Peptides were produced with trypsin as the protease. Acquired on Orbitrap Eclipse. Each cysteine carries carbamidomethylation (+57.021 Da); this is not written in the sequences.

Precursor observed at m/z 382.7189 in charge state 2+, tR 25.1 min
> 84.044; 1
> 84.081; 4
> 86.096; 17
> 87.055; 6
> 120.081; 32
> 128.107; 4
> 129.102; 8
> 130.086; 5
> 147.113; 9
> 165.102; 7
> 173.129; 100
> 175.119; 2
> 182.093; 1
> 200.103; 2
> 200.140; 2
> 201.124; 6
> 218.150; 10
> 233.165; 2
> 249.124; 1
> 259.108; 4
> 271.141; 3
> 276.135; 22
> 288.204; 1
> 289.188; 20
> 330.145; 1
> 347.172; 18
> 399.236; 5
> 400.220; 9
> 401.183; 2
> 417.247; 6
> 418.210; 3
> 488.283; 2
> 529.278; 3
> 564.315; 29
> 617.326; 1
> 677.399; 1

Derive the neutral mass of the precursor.
763.423 Da, calculated as (m/z − 1.00728) × 2.

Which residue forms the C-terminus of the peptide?
K, lysine.

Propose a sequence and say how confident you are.
SLFQAAK (firm)

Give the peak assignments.
a2 173.129 | immonium F 120.081 | y5 564.315 | internal FQ 276.135 | y3 289.188 | internal FQA 347.172 | immonium L/I 86.096 | y2 218.150 | y1 147.113 | y4-NH3 400.220 | y1-H2O 129.102 | y4 417.247 | b2 201.124 | y1-NH3 130.086 | y4-H2O 399.236 | immonium K-NH3 84.081 | internal FQAA 418.210 | internal QAA 271.141 | b5-H2O 529.278 | internal QA 200.103 | y2-H2O 200.140 | immonium Q-NH3 84.044 | y6 677.399

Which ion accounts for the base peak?
What appears at m/z 173.129 is a2, namely the first 2 residues (SL), charge 1+, minus CO.

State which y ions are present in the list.
y1, y2, y3, y4, y5 and y6.

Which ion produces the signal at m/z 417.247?
The peak at m/z 417.247 is y4: the last 4 residues (QAAK), charge 1+.